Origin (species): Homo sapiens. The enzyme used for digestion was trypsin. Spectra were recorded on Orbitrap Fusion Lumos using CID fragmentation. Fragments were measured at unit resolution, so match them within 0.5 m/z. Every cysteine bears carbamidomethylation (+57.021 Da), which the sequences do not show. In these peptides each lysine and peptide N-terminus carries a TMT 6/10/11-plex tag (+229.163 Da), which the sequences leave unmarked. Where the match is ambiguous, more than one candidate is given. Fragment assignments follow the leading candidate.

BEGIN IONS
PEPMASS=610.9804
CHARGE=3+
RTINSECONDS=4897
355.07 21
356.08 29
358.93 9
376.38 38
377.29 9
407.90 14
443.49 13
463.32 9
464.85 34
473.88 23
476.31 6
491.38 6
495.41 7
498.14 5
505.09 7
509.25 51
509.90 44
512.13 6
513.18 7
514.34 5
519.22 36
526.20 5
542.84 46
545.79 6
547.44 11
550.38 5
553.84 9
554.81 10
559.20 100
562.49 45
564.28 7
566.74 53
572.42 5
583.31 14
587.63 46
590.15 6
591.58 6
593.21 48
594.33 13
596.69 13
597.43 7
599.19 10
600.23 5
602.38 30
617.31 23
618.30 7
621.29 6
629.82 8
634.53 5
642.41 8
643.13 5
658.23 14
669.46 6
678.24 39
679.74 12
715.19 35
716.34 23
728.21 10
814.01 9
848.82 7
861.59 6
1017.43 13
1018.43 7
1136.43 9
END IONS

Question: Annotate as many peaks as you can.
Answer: y1 +K = 376.38, y2 +D = 491.38, y3 +S(ph) = 658.23, y4 +G = 715.19, y5^2+ +V = 407.90, y6^2+ +A = 443.49, b6^2+ = 473.88, b7 +A = 1017.43, b7^2+ = 509.25, b8^2+ +V = 559.20, b9^2+ +G = 587.63, y4-98 = 617.31, b6-18^2+ = 464.85, b11-98^2+ = 679.74, y1 isotope = 377.29, y4-98 isotope = 618.30, b7 isotope = 1018.43

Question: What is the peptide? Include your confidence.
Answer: EFPITEAVGS(ph)DK
Conf.: 99%